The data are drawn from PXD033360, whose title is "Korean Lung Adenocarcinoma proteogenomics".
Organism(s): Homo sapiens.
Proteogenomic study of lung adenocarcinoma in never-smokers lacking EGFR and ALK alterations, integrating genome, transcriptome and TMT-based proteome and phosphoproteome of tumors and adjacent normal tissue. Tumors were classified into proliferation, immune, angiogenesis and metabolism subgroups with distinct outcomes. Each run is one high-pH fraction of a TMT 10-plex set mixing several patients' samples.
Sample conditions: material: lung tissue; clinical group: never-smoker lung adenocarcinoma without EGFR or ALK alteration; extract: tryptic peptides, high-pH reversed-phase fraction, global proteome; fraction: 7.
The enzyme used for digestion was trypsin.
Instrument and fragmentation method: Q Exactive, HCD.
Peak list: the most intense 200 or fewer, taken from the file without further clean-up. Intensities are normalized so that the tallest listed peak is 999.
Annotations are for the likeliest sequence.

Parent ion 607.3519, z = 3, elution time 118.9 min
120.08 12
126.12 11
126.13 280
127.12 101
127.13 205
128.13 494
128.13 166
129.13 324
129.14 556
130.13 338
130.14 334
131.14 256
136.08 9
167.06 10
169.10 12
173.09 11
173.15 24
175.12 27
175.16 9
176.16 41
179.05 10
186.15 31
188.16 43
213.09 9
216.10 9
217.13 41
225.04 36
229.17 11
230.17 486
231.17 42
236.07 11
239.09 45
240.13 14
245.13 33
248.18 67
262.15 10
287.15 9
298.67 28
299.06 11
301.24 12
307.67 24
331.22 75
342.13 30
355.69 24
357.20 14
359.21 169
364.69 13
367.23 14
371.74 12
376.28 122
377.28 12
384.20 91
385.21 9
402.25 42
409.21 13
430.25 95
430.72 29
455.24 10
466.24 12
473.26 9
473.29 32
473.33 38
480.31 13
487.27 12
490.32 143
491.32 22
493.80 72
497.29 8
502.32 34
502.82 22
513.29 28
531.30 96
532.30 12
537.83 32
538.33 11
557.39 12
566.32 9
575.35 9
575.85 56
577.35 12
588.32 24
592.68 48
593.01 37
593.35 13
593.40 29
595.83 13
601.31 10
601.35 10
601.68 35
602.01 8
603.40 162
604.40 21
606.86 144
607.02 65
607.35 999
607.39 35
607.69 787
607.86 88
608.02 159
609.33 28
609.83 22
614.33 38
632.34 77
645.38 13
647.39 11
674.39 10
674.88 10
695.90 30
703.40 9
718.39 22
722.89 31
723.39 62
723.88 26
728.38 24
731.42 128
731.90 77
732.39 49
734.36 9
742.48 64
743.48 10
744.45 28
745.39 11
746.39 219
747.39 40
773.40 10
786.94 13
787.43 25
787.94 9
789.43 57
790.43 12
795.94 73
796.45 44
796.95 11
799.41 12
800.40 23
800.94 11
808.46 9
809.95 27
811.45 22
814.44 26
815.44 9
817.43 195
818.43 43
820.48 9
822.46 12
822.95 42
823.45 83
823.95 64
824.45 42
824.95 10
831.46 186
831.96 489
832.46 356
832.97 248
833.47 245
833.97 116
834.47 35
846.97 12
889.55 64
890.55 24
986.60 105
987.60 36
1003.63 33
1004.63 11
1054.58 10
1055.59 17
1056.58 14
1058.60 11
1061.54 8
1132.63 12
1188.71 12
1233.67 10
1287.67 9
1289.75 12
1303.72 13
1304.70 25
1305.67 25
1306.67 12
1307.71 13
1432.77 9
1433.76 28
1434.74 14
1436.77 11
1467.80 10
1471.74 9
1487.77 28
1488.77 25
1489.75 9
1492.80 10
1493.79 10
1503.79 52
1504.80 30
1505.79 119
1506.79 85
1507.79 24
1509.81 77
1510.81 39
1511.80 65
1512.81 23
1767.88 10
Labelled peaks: 376.28 [y1 +K[TMT6plex]]; 490.32 [y2 +N]; 603.40 [y3 +L]; 1003.63 [y6 +PFR]; 502.32 [y6++]; 537.83 [y7++ +A]; 1188.71 [y8 +N]; 1289.75 [y9 +T]; 645.38 [y9++]; 695.90 [y10++ +T]; 731.42 [y11++ +A]; 359.21 [b1 +[TMT6plex]-E]; 430.25 [b2 +A]; 531.30 [b3 +T]; 632.34 [b4 +T]; 746.39 [b5 +N]; 817.43 [b6 +A]; 1061.54 [b8 +PF]; 609.33 [b9++ +R]; 722.89 [b11++ +LN]; 473.29 [y2-NH3]; 742.48 [y4-NH3]; 371.74 [y4-NH3++]; 889.55 [y5-NH3]; 986.60 [y6-NH3]; 493.80 [y6-NH3++]; 513.29 [b3-H2O]; 614.33 [b4-H2O]; 728.38 [b5-H2O]; 799.41 [b6-H2O]; 800.40 [b6-NH3]; 331.22 [a1]; 402.25 [a2]; 718.39 [a5]; 789.43 [a6]; 601.35 [prec-H2O+++]; 601.68 [prec-NH3+++]; 607.35 [prec+++]; 169.10 [int AP]; 173.09 [int AT]; 216.10 [int TN]; 217.13 [int PF-CO]; 245.13 [int PF]; 120.08 [Imm-F]; 230.17 [whole tag]; 126.12 [tag reporter]; 126.13 [tag reporter]; 127.12 [tag reporter]; 127.13 [tag reporter]; 128.13 [tag reporter]; 128.13 [tag reporter]; 129.13 [tag reporter]; 129.14 [tag reporter]; 130.13 [tag reporter]; 130.14 [tag reporter]; 131.14 [tag reporter]; 231.17 [whole tag M+1]; 377.28 [y1 M+1]; 491.32 [y2 M+1]; 502.82 [y6++ M+1]; 532.30 [b3 M+1]; 538.33 [y7++ M+1]; 602.01 [prec-NH3+++ M+1]; 604.40 [y3 M+1]; 607.69 [prec+++ M+1]; 608.02 [prec+++ M+2]; 609.83 [b9++ M+1]; 743.48 [y4-NH3 M+1]; 747.39 [b5 M+1]; 790.43 [a6 M+1]; 818.43 [b6 M+1]; 890.55 [y5-NH3 M+1]; 987.60 [y6-NH3 M+1]; 1004.63 [y6 M+1]
Leading candidate: [TMT6plex]-EATTNAPFRLNK[TMT6plex]
Assignment confidence: 99%
Also possible: none
Mods: a TMT 6/10/11-plex tag on the N-terminus and a TMT 6/10/11-plex tag on K12
Error: -1.0 ppm
Share of listed intensity explained: 63%
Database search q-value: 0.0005
Source protein: Leukocyte elastase inhibitor (SERPINB1, P30740)
Residues: 178-189
Protein's organism: Homo sapiens
Observed mass: 1819.034 Da